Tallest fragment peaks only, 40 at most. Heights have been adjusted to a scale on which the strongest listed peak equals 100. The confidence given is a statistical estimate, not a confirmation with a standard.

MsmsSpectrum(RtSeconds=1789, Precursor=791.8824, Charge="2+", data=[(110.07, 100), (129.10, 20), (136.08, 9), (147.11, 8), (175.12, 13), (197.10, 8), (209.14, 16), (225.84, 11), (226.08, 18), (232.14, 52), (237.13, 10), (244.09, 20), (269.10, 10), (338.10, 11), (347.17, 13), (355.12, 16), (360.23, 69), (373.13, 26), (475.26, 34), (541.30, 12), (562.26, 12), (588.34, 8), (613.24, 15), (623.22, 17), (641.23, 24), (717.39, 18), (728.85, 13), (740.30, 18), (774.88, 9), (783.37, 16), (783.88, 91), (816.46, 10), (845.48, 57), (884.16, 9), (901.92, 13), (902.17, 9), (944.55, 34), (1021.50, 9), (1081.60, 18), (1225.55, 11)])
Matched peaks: no ion series assigned
Candidates: no reliable match

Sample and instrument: Material from Homo sapiens was analysed. Sample details: strain: Expi293F; material: purified recombinant PBAF complex bound to acetylated nucleosome; treatment: DSS cross-linking with ADP-BeF3. Digestion of the proteins employed trypsin. Fragmentation by HCD; spectra measured on Q Exactive.